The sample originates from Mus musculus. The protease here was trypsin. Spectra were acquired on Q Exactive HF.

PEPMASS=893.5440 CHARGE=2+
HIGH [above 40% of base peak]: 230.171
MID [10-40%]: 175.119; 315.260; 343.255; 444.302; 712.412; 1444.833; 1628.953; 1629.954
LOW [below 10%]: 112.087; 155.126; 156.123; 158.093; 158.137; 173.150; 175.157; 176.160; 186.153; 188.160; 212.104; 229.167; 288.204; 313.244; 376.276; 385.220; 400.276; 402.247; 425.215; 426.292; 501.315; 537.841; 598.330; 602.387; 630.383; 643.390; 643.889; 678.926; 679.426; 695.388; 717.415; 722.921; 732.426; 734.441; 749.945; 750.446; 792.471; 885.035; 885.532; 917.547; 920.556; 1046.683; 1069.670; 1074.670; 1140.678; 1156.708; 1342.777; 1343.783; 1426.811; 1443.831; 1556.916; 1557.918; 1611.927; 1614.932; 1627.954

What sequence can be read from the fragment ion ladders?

The precursor, m/z 893.5440 with charge state 2+, has neutral mass 1785.073 Da.

For the y series, read from the C-terminus and start from water plus a proton (19.018):
y1 175.119: +156.101 = R
y2 288.204: +113.085 = L/I
y3 402.247: +114.043 = N
y4 501.315: +99.068 = V
y6 712.412: +211.097 = a gap that fits N + P (order open)
y7 1069.670: +357.258 = K(+229.16)
y8 1156.708: +87.038 = S
y9 1342.777: +186.069 = W
y10 1443.831: +101.054 = T
Step from the last y ion to MH+: 342.25 = L/I with the terminal +229.16

b series from the N-terminal end, starting value H+ (1.007):
b1 343.255: +342.248 = L/I with the terminal +229.16
b2 444.302: +101.047 = T
b3 630.383: +186.081 = W
b4 717.415: +87.032 = S
b5 1074.670: +357.255 = K(+229.16)

Combined: (+229.16)-LTWSK(+229.16)<211.097>VNLR. These steps give only the mass of each gap. Any L could be I.

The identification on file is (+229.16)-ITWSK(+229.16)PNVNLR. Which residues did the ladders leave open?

211.097 Da is PN, whose residues add up to 211.096.
Calculated mass 1785.067 Da; observed 1785.073 Da.

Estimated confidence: almost certain
Fragment annotation: 175.119 (y1), 288.204 (y2), 402.247 (y3), 501.315 (y4), 712.412 (y6), 1069.670 (y7), 1156.708 (y8), 1342.777 (y9), 1443.831 (y10), 343.255 (b1), 444.302 (b2), 630.383 (b3), 717.415 (b4), 1074.670 (b5), 537.841 (b5^2), 643.390 (b7^2), 749.945 (b9^2), 158.093 (y1-NH3), 385.220 (y3-NH3), 598.330 (y5-NH3), 695.388 (y6-NH3), 1426.811 (y10-NH3), 426.292 (b2-H2O), 315.260 (a1), 602.387 (a3), 1046.683 (a5), 885.035 (precursor-NH3^2), 425.215 (int(PNVN)), 732.426 (int(TWSK(+229.16))), 112.087 (immonium R-NH3), 230.171 (intact tag), 643.889 (b7^2+i), 750.446 (b9^2+i), 885.532 (precursor-NH3^2+i), 1343.783 (y9+i), 1444.833 (y10+i)